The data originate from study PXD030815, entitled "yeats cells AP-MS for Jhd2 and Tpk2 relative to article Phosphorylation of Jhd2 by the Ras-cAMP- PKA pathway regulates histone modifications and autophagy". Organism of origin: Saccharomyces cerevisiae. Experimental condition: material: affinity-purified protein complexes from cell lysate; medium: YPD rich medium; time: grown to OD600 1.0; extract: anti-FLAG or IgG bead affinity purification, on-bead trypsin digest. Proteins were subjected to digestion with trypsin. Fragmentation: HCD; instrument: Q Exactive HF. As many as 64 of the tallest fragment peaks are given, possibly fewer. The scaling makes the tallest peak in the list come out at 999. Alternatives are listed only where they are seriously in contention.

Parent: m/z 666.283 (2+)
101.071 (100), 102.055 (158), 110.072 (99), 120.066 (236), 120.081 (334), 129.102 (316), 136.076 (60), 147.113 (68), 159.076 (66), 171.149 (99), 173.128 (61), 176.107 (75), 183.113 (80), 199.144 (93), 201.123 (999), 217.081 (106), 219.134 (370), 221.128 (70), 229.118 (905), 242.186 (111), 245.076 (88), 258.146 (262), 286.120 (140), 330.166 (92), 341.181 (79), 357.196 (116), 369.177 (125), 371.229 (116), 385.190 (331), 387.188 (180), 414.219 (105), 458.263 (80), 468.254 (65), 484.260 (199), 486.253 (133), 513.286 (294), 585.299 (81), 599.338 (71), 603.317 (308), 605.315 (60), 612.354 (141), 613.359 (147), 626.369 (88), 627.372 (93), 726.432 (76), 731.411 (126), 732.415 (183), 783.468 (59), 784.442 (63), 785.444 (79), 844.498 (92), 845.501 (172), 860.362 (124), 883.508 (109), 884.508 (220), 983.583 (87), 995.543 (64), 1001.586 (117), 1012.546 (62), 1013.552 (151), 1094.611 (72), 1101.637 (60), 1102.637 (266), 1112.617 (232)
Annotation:
101.071,imm Q
102.055,imm E
120.081,imm F
129.102,y1-H2O
147.113,y1
217.081,a2
245.076,b2
585.299,y5
860.362,y7
Possible sequences:
#1 DEQVC[+57.0215]DFGSFK - probable, 90%
Taxon: Saccharomyces cerevisiae
Observed mass: 1330.551 Da
Order taken from the database: D1-E2, Q3-V4, C5-D6, F7-F10